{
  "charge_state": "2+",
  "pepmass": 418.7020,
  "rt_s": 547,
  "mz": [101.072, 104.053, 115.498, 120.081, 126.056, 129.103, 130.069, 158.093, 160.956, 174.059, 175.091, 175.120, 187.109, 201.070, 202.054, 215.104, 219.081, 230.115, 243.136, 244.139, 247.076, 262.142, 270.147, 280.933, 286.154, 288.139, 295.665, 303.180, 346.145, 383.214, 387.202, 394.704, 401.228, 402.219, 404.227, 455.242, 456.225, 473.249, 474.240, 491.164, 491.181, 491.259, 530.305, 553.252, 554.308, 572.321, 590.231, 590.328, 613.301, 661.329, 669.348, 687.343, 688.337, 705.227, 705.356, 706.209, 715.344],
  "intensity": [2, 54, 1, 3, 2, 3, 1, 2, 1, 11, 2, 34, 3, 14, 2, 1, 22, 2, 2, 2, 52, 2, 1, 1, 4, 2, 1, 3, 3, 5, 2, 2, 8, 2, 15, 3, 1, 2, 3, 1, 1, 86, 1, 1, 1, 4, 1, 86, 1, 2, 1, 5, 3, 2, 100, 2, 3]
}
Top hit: MDVSTQR
Estimated probability: 99%
Mods: none; Molecular formula: C32H57N11O13S; Calculated mass: 835.3858 Da; Mass error: +4.4 ppm; Matched intensity: 83%; Backbone bonds with an ion: 6 of 6; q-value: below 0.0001; From protein: Large ribosomal subunit protein eL19 (rpl19e, Q6LXD5); Residues: 1-7; Species: Methanococcus maripaludis; Observed mass: 835.389 Da; Order taken from the database: none
Peak assignments:
* 705.356 = y6
* 491.259 = y4
* 590.328 = y5
* 104.053 = M immonium
* 247.076 = b2
* 175.120 = y1
* 219.081 = a2
* 404.227 = y3
* 687.343 = y6-H2O
* 286.154 = y2-NH3
* 572.321 = y5-H2O
* 303.180 = y2
* 187.109 = internal VS
* 346.145 = b3
* 387.202 = y3-NH3
* 158.093 = y1-NH3
* 473.249 = y4-H2O
* 230.115 = internal TQ
* 101.072 = Q immonium
* 215.104 = internal DV
* 295.665 = y5++

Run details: Species listed for the study: Nitratidesulfovibrio vulgaris str. Hildenborough and Methanococcus maripaludis S2. Recorded for this sample: material: whole cells; medium: CCMA medium, anaerobic, 37 °C; time: stationary phase. The digestion used trypsin. Mass spectrometer: Orbitrap Exploris 480. Fragmentation method: HCD.